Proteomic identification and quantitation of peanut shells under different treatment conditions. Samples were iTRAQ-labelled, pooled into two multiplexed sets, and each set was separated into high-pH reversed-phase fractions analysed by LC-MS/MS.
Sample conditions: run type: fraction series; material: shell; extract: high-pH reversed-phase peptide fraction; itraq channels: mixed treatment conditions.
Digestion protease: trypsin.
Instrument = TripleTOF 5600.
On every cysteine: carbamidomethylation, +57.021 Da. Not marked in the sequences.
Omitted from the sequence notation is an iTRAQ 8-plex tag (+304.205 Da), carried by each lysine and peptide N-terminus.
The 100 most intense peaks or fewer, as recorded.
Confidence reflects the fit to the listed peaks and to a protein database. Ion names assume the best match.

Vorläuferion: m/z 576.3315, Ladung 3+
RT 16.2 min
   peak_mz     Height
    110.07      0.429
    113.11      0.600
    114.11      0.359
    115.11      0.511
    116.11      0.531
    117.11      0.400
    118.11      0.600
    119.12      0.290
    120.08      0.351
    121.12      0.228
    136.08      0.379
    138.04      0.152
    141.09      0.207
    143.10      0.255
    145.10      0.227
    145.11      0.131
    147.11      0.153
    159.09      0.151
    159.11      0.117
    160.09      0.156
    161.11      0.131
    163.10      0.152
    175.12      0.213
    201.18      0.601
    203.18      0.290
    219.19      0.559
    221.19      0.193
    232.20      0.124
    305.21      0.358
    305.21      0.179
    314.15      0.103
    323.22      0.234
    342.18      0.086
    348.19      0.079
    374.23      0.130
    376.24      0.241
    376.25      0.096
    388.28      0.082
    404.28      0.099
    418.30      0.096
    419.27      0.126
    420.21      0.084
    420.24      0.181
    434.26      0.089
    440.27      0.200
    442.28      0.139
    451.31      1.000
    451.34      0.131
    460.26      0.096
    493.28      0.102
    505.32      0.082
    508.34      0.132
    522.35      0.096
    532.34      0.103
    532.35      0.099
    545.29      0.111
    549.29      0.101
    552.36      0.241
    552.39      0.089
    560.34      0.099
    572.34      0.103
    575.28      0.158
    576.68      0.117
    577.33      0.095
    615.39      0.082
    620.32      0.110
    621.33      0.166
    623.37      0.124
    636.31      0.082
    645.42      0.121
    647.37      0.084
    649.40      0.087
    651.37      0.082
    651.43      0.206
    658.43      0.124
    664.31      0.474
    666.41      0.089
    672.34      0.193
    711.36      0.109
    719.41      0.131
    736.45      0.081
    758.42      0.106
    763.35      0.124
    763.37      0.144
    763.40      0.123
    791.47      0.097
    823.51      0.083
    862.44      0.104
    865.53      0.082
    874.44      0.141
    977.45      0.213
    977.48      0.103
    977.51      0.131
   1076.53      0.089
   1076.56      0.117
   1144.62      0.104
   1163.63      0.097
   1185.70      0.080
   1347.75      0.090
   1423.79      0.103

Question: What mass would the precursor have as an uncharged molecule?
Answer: It comes to 1725.973 Da, via (m/z − 1.00728) × 3.

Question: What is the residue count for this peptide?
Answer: It has 10 residues.

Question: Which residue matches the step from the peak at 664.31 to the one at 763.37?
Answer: A gap of 99.06 fits valine (V), residue mass 99.07.

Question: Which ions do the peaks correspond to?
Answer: reporter ion (113.11), reporter ion (114.11), reporter ion (115.11), reporter ion (116.11), reporter ion (117.11), reporter ion (118.11), reporter ion (119.12), reporter ion (121.12), tag ion (305.21), b1 (420.24), y1 (451.31), y7^2 (532.34), y2 (552.36), a3 (636.31), y3 (651.43), b3 (664.31), b4 (763.37), b5 (862.44), y5 (865.53), b6 (977.48), b7 (1076.53)

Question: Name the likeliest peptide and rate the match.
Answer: DN(deam)EVVDVVTK, very strong

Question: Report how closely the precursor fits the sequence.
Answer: Calc. m/z 576.3276, error +6.7 ppm.

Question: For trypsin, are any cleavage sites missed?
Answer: The peptide contains none.